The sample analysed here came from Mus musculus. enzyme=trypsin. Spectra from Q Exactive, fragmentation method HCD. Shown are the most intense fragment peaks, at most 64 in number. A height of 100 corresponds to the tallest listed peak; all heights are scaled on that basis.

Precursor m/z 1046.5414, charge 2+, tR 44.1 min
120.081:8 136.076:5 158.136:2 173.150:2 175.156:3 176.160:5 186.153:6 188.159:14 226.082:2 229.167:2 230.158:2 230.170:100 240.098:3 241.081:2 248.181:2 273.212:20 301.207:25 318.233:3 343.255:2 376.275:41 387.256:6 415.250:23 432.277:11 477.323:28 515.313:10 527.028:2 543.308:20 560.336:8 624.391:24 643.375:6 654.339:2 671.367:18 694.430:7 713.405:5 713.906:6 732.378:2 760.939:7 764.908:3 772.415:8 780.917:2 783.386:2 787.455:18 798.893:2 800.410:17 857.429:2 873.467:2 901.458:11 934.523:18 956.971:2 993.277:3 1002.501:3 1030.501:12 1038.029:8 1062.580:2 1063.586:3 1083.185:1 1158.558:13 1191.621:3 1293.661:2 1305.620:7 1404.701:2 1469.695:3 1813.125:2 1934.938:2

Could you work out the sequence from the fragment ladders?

Precursor at m/z 1046.5414 and 2+, hence neutral mass 2091.068 Da.

y series, reading in from the C-terminus, initial value water plus a proton (19.018):
y1 376.275: +357.257 = K(+229.16)
y2 477.323: +101.048 = T
y3 624.391: +147.068 = F
y4 787.455: +163.064 = Y
y5 934.523: +147.068 = F
y6 1062.580: +128.057 = Q
y7 1191.621: +129.041 = E
From: last y ion; to: whole peptide (MH+); difference: 900.45 = a stretch that the mass alone does not identify

Starting from a proton (1.007), the b series reads from the N-terminus:
b1 301.207: +300.200 = A with the terminal +229.16
b2 415.250: +114.043 = N
b3 543.308: +128.058 = Q
b4 671.367: +128.059 = Q
b5 800.410: +129.043 = E
b6 901.458: +101.048 = T
b7 1030.501: +129.043 = E
b8 1158.558: +128.057 = Q
b9 1305.620: +147.062 = F

The peptide matched here is [TMT6plex]-ANQQETEQFYFTK[TMT6plex]; its mass is calculated as 2091.068 Da.

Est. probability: 99%
Assigned peaks:
230.170  tag ion
376.275  y1+
477.323  y2+
301.207  b1+
624.391  y3+
415.250  b2+
273.212  a1+
543.308  b3+
671.367  b4+
934.523  y5+
787.455  y4+
800.410  b5+
1158.558  b8+
1030.501  b7+
901.458  b6+
515.313  a3+
772.415  a5+
1038.029  p-NH3++
120.081  imm F
1305.620  b9+
387.256  a2+
643.375  a4+
136.076  imm Y
1002.501  a7+
1063.586  y6+ isotope
1191.621  y7+
1062.580  y6+
654.339  b4-NH3+
873.467  a6+
783.386  b5-NH3+